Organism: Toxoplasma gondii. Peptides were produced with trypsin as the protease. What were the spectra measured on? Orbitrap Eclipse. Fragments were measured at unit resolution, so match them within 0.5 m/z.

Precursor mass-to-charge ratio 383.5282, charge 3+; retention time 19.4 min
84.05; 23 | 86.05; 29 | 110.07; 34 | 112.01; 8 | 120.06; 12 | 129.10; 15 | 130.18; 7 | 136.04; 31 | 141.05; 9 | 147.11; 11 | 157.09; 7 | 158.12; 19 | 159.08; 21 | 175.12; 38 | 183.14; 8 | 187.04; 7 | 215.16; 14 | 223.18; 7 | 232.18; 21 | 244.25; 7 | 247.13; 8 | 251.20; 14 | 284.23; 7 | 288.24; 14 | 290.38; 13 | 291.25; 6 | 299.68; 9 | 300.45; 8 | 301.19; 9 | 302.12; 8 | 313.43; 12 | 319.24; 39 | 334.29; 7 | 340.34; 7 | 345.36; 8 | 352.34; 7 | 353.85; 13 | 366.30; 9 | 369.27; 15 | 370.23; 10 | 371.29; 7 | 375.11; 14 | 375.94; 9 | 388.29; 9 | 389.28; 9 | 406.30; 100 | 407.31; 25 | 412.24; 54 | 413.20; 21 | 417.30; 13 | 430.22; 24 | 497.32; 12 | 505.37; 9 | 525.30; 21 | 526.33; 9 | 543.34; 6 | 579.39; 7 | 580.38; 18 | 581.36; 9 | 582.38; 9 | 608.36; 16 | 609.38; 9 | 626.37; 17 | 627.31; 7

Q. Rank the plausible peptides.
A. EYHLTVSSGR 0.99

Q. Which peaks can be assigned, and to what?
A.
175.12  y1
232.18  y2
319.24  y3
406.30  y4
505.37  y5
430.22  b3
543.34  b4
157.09  y1-H2O
158.12  y1-NH3
215.16  y2-NH3
301.19  y3-H2O
244.25  y5-H2O 2+
412.24  b3-H2O
525.30  b4-H2O
626.37  b5-H2O
86.05  Imm-L/I
110.07  Imm-H
136.04  Imm-Y
407.31  y4 13C
413.20  b3-H2O 13C
526.33  b4-H2O 13C
627.31  b5-H2O 13C

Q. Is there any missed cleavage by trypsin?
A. No missed sites.

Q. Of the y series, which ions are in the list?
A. y1, y2, y3, y4 and y5.

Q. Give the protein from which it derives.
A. Nucleosome assembly protein (Nap) protein (TGME49_244110, A0A125YU98), residues 265 to 274.